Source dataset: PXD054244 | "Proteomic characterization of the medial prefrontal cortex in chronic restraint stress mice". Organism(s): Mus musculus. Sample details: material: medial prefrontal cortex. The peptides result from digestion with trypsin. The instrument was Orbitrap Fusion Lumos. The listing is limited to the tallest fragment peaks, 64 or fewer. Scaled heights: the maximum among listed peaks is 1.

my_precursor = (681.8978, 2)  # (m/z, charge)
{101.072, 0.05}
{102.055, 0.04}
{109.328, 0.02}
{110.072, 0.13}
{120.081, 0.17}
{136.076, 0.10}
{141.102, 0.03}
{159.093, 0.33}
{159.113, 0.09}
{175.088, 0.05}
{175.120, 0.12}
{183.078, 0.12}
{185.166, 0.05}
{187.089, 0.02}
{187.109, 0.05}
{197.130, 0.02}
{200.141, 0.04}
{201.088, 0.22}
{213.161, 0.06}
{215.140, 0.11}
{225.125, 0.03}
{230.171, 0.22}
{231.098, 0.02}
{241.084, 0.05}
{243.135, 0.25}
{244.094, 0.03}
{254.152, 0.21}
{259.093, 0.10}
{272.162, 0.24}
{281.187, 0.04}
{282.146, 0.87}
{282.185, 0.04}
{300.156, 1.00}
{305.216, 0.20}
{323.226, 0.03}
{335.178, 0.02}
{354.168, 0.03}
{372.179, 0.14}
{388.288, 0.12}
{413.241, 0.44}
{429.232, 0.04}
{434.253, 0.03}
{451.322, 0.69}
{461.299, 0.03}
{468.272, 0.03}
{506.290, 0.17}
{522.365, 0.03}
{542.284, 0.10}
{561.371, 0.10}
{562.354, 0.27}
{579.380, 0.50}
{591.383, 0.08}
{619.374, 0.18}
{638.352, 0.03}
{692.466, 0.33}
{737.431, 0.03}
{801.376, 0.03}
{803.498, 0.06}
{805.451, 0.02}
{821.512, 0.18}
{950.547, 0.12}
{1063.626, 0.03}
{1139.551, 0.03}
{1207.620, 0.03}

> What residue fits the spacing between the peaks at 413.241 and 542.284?
The spacing of 129.043 matches glutamate (E), whose residue mass is 129.043.

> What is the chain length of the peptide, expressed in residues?
9 residues in total.

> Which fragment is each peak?
y1 +K[+304.2071] = 451.322 | y2 +Q = 579.380 | y3 +L = 692.466 | y4 +E = 821.512 | y5 +E = 950.547 | y6 +L = 1063.626 | b2 +[+42.0106]-AS = 201.088 | b3 +V = 300.156 | b4 +L = 413.241 | b5 +E = 542.284 | y2-H2O = 561.371 | y2-NH3 = 562.354 | y4-H2O = 803.498 | b2-H2O = 183.078 | b3-H2O = 282.146 | a3 = 272.162 | internal SV-CO = 159.113 | internal VL-CO = 185.166 | internal SV = 187.109 | internal VL = 213.161 | internal LE-CO = 215.140 | internal LE-H2O = 225.125 | internal EE-CO = 231.098 | internal EE-H2O = 241.084 | internal LE = 243.135 | internal EE = 259.093 | internal LEE-H2O = 354.168 | internal LEE = 372.179 | immonium Q = 101.072 | immonium E = 102.055 | cleaved tag = 305.216

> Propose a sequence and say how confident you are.
[+42.0106]-ASVLEELQK[+304.2071]
Confidence: confident

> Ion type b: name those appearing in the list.
b2, b3, b4 and b5.

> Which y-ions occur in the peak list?
y1, y2, y3, y4, y5 and y6.

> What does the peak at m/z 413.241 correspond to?
m/z 413.241 is assigned as b4, that is, the first 4 residues (ASVL), charge 1+.